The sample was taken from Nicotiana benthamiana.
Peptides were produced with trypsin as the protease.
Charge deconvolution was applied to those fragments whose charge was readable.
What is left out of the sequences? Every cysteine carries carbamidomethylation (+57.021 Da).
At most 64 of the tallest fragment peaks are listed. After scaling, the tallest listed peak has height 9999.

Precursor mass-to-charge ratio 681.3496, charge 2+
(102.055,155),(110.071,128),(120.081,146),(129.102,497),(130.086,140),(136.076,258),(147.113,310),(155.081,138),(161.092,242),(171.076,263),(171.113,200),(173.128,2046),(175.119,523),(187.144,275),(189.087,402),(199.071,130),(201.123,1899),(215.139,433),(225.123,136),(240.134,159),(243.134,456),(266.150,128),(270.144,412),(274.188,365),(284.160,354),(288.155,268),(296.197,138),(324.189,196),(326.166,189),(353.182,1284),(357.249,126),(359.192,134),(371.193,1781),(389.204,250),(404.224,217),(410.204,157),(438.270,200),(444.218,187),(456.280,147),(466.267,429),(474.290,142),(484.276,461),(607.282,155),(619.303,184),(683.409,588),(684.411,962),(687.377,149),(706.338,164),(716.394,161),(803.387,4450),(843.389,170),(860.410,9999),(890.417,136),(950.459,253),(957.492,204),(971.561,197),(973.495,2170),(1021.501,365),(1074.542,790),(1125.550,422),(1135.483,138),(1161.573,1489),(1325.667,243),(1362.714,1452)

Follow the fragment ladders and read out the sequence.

The precursor ion (m/z 681.3496, charge 2+) has a neutral mass of 1360.685 Da.

y ions: C-terminus first, starting mass water plus a proton (19.018):
y1 175.119: +156.101 = R
y2 274.188: +99.069 = V
y 619.303: +345.115 = a gap of unknown composition
y 706.338: +87.035 = S
y 803.387: +97.049 = P
y 860.410: +57.023 = G
y 973.495: +113.085 = L/I
y 1074.542: +101.047 = T
y 1161.573: +87.031 = S
Last y ion to MH+: 200.12 = a gap that fits L/I + S, or T + V (order open)

b series, N-terminal end first, starting from the mass of a proton (1.007):
b2 201.123: +200.116 = a gap that fits L/I + S, or T + V (order open)
b3 288.155: +87.032 = S
b4 389.204: +101.049 = T

From these steps alone: <200.116>STLGPS<345.115>VR. Leu and Ile weigh the same, so both are written L.

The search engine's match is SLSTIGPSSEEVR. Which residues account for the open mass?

200.116 Da is SL, whose residues add up to 200.116.
345.115 Da is SEE, whose residues add up to 345.117.
Calculated mass 1360.683 Da; observed 1360.685 Da.

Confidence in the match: 99%
Peaks accounted for: 102.055 [E immonium]; 155.081 [internal-GP]; 161.092 [internal-ST-CO]; 171.076 [internal-ST-H2O]; 171.113 [internal-IG]; 173.128 [a2]; 175.119 [y1]; 187.144 [internal-TI-CO]; 189.087 [internal-ST]; 201.123 [b2]; 215.139 [internal-TI]; 270.144 [b3-H2O]; 274.188 [y2]; 288.155 [b3]; 359.192 [internal-STIG]; 371.193 [b4-H2O]; 389.204 [b4]; 484.276 [b5-H2O]; 619.303 [y5]; 706.338 [y6]; 803.387 [y7]; 843.389 [y8-NH3]; 860.410 [y8]; 973.495 [y9]; 1074.542 [y10]; 1161.573 [y11]